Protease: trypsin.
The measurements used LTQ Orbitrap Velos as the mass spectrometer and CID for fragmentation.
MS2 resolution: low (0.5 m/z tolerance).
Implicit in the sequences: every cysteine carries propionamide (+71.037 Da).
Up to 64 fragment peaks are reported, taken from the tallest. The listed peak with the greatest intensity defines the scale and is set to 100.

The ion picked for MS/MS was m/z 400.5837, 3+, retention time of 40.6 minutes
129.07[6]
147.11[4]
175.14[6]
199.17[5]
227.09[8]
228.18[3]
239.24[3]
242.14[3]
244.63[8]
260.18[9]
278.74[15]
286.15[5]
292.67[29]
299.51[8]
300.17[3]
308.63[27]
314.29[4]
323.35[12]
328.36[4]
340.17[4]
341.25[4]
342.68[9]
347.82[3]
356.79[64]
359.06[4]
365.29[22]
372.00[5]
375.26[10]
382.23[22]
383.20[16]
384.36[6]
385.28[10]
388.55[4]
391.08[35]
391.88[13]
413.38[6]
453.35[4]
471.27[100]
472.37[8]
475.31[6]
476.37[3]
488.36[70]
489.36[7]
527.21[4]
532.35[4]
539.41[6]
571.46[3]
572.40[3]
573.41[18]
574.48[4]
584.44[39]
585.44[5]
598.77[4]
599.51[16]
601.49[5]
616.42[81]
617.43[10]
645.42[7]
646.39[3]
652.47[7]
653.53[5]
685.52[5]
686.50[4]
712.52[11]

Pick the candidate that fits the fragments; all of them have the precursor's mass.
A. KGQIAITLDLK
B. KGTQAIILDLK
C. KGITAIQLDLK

Selected: C, KGITAIQLDLK. Ion matches (b and y): 11 for A, 13 for B and 16 for C.

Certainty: confident
Peak identities: b(5) or b(9)²⁺ 471.27, y(5) 616.42, y(4) 488.36, b(7)²⁺ 356.79, b(6) 584.44, b(6)²⁺ 292.67, y(5)²⁺ 308.63, y(6)²⁺ 365.29, b(4)-H2O 382.23, b(7) 712.52, y(3) 375.26, y(5)+i 617.43, y(2) 260.18, y(4)+i 489.36, b(8)²⁺ 413.38, b(6)+i 585.44, b(5)-H2O 453.35, y(1) 147.11